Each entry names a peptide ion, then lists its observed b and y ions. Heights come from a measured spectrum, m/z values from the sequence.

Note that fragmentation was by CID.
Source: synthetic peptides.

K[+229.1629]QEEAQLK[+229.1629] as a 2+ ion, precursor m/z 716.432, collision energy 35
344.731 2 y4(2+)
372.708 2 b4(2+)
376.276 100 y1
409.253 2 y5(2+)
472.256 8 b6(2+)
486.324 25 b2
489.360 38 y2
528.798 15 b7(2+)
537.803 2 y7(2+)
615.366 50 b3
617.418 67 y3
688.456 73 y4
744.409 38 b4
815.446 22 b5
817.498 32 y5
943.505 40 b6
946.541 25 y6
1056.589 48 b7
1074.599 15 y7

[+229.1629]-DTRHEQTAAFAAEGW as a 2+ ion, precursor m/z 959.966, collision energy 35
345.197 15 b1
462.198 1 y4
533.235 2 y5
549.281 5 b7(2+)
584.799 11 b8(2+)
602.346 12 b3
620.318 34 b9(2+)
680.304 17 y6
693.852 39 b10(2+)
729.370 73 b11(2+)
737.347 3 y13(2+)
739.405 7 b4
751.341 9 y7
764.889 63 b12(2+)
787.871 2 y14(2+)
822.378 4 y8
829.410 100 b13(2+)
857.921 67 b14(2+)
868.447 12 b5
923.426 4 y9
996.506 6 b6
1051.484 1 y10
1097.554 3 b7
1168.591 9 b8
1239.628 12 b9
1317.586 4 y12
1386.696 9 b10
1457.733 4 b11
1473.687 1 y13
1528.771 2 b12
1574.735 24 y14

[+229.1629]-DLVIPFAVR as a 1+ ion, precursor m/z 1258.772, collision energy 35
458.281 5 b2
557.350 16 b3
589.346 5 y5
670.434 23 b4
702.430 2 y6
801.498 2 y7
914.582 100 y8
985.592 7 b7
1084.660 11 b8

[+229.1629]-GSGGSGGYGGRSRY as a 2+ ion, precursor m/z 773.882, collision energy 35
425.214 2 y3
431.245 1 b3
561.778 3 b11(2+)
575.299 2 b5
587.273 1 y12(2+)
605.294 2 b12(2+)
632.320 1 b6
638.337 2 y5
683.345 100 b13(2+)
689.342 2 b7
695.358 11 y6
852.405 3 b8
909.426 1 b9
915.443 1 y8
966.448 1 b10
1122.549 3 b11
1209.581 2 b12

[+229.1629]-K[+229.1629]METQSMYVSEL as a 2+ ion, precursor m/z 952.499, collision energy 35
582.328 18 b6(2+)
587.428 3 b1
610.308 2 y5
647.849 39 b7(2+)
718.469 2 b2
729.380 100 b8(2+)
778.914 100 b9(2+)
822.430 49 b10(2+)
847.511 6 b3
886.952 38 b11(2+)
1076.617 5 b5
1163.649 3 b6
1186.530 1 y10
1294.690 6 b7
1317.570 1 y11
1457.753 5 b8
1556.822 2 b9

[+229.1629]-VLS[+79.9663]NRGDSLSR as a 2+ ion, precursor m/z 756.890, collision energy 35
262.151 2 y2
329.239 8 b1
375.235 4 y3
440.236 1 b5(2+)
442.323 12 b2
462.267 100 y4
526.260 2 b7(2+)
569.776 6 b8(2+)
577.294 6 y5
592.775 3 y10(2+)
609.321 3 b3
626.318 2 b9(2+)
634.315 14 y6
723.364 7 b4
790.417 3 y7
879.465 6 b5
904.460 15 y8
936.487 3 b6
1051.514 53 b7
1071.458 8 y9
1138.546 2 b8
1184.542 6 y10
1338.662 3 b10

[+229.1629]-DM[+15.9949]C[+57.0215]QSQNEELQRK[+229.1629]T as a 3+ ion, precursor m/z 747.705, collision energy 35
345.197 33 b1
437.787 67 y5(2+)
502.309 100 y6(2+)
687.881 100 y9(2+)
948.959 67 y13(2+)
1003.610 33 y6

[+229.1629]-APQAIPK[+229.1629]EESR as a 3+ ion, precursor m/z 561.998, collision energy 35
175.119 3 y1
262.151 31 y2
301.207 20 b1
391.194 8 y3
487.777 13 y6(2+)
520.236 2 y4
526.319 14 b3
544.319 8 y7(2+)
579.838 3 y8(2+)
582.879 4 b7(2+)
597.356 19 b4
647.400 14 b8(2+)
692.393 40 y10(2+)
710.440 11 b5
711.922 100 b9(2+)
755.438 16 b10(2+)
974.547 11 y6

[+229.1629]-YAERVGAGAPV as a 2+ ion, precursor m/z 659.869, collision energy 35
215.139 60 y2
286.176 3 y3
393.234 35 b1
424.745 5 b5(2+)
453.256 12 b6(2+)
463.756 1 y10(2+)
464.271 21 b2
471.256 2 y6
488.774 18 b7(2+)
517.285 46 b8(2+)
552.804 100 b9(2+)
570.325 5 y7
593.313 54 b3
601.330 51 b10(2+)
726.426 53 y8
749.414 16 b4
848.483 6 b5
855.468 21 y9
905.504 5 b6
926.505 82 y10
976.541 7 b7
1033.563 15 b8
1104.600 96 b9

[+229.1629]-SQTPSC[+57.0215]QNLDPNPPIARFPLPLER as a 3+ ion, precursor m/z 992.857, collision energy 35
546.308 2 b3
703.419 5 y12(2+)
724.435 1 y6
808.967 100 y14(2+)
871.504 1 y7
1216.131 3 y21(2+)
1360.636 30 b10
1401.726 2 b23(2+)
1616.927 1 y14

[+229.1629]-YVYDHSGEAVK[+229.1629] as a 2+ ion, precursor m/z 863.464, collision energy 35
376.276 16 y1
393.234 11 b1
475.344 6 y2
492.302 14 b2
546.381 16 y3
590.777 1 b8(2+)
617.817 2 y9(2+)
626.296 2 b9(2+)
655.365 10 b3
667.351 4 y10(2+)
675.424 5 y4
732.445 14 y5
770.392 100 b4
819.477 21 y6
907.451 10 b5
956.536 85 y7
994.483 6 b6
1051.505 2 b7
1071.563 12 y8
1180.547 10 b8
1234.627 16 y9
1251.584 5 b9
1333.695 9 y10
1350.653 13 b10

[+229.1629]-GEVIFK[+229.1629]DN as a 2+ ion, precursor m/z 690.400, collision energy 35
248.088 1 y2
287.192 2 b1
376.711 1 y4(2+)
416.234 11 b2
433.253 1 y5(2+)
482.787 2 y6(2+)
515.303 11 b3
547.308 2 y7(2+)
566.860 11 b6(2+)
605.346 5 y3
624.374 100 b7(2+)
628.387 12 b4
752.414 8 y4
775.455 4 b5
865.498 5 y5
964.567 5 y6
1093.609 2 y7

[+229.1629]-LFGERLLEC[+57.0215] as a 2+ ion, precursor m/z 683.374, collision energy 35
308.091 2 y2
343.254 27 b1
416.748 27 b5(2+)
438.716 2 y7(2+)
473.290 18 b6(2+)
490.323 20 b2
512.250 7 y8(2+)
529.832 36 b7(2+)
534.259 5 y4
547.344 7 b3
594.353 100 b8(2+)
676.387 18 b4
690.360 14 y5
819.403 5 y6
832.488 7 b5
876.424 20 y7
945.572 9 b6
1023.493 50 y8
1058.656 7 b7
1187.699 7 b8